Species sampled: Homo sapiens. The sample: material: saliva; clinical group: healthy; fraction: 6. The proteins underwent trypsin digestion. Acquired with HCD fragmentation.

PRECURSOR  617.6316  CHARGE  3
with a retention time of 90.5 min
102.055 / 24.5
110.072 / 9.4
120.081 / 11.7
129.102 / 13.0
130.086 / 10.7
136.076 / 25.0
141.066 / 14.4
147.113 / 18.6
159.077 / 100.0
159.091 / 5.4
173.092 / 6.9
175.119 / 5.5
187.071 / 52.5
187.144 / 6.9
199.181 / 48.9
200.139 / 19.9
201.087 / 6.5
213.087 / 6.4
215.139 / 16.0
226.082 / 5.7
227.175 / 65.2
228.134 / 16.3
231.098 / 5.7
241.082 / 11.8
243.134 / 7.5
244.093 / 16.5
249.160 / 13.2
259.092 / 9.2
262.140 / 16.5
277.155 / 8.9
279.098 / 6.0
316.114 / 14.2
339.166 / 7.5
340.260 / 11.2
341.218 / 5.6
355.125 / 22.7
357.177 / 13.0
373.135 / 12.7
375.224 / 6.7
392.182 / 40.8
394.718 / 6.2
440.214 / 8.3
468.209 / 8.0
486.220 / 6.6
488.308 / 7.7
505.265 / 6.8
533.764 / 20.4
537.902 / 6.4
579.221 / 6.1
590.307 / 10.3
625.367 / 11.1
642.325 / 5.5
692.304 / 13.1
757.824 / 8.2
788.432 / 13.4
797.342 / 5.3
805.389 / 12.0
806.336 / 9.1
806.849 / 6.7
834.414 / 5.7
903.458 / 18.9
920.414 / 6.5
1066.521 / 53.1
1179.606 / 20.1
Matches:
  N[+0.9840]AEENLIYDYHLIDK: 99%
Modified residues: deamidation on N1
Monoisotopic mass: 1849.8734 Da
Mass error: -0.2 ppm
Explained intensity: 82%
Cleavages seen: 11 of 14
Source protein: Transcobalamin-1 (TCN1, P20061)
Position in protein: 107-121
Observed mass: 1849.873 Da
Order not fixed by the main ion series: N1-A2, E4-L6
Ions assigned: 147.113 is y1, 262.140 is y2, 375.224 is y3, 488.308 is y4, 625.367 is y5, 788.432 is y6, 394.718 is y6^2+, 903.458 is y7, 1066.521 is y8, 533.764 is y8^2+, 1179.606 is y9, 590.307 is y9^2+, 187.071 is b2, 316.114 is b3, 129.102 is y1-H2O, 130.086 is y1-NH3, 159.077 is a2, 173.092 is int. AE-CO, 199.181 is int. LI-CO, 200.139 is int. NL-CO, 201.087 is int. AE, 226.082 is int. EN-H2O, 227.175 is int. LI, 228.134 is int. NL, 231.098 is int. EE-CO, 241.082 is int. EE-H2O, 244.093 is int. EN, 249.160 is int. IY-CO, 259.092 is int. EE, 277.155 is int. IY, 279.098 is int. YD, 339.166 is int. ENL-H2O, 341.218 is int. NLI, 355.125 is int. EEN-H2O, 357.177 is int. ENL, 373.135 is int. EEN, 392.182 is int. IYD, 486.220 is int. EENL, 505.265 is int. LIYD, 579.221 is int. YDYH, 102.055 is imm E, 110.072 is imm H, 136.076 is imm Y